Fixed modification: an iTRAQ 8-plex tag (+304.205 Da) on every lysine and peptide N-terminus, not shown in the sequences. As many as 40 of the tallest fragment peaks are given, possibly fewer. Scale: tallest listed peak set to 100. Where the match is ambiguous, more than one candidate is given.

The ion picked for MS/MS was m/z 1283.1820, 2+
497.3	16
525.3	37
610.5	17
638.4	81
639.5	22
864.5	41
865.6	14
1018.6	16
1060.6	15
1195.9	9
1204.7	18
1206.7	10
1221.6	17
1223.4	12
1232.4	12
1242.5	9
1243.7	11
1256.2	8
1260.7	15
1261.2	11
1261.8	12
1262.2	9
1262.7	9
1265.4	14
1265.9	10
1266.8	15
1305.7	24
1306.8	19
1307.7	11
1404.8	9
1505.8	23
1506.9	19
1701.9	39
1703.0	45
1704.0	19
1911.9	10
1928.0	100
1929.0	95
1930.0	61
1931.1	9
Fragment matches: y10 = 1018.6 | y11 = 1204.7 | y12 = 1305.7 | y13 = 1404.8 | y14 = 1505.8 | y16 = 1701.9 | y18 = 1928.0 | b2 = 525.3 | b3 = 638.4 | b5 = 864.5 | b7 = 1060.6 | b9 = 1260.7 | b9-17 = 1243.7 | a2 = 497.3 | a3 = 610.5 | b3 iso1 = 639.5 | b5 iso1 = 865.6 | y12 iso1 = 1306.8 | y14 iso1 = 1506.9 | y16 iso1 = 1703.0 | y18 iso1 = 1929.0
Matches:
1) GYLPEPVTVTWNSGTLTNGVR (90%)
Modifications: only the fixed ones; Formula: C108[13C]7H181N30[15N]O35; Matched intensity: 72%; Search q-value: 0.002; Observed mass: 2564.349 Da

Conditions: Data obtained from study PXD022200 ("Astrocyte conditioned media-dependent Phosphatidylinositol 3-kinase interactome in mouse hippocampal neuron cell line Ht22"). Sample source (organism): Mus musculus. For digestion, trypsin was used. Run on Orbitrap Fusion, fragmented with CID. Low-resolution MS/MS; allow 0.5 m/z on fragment masses.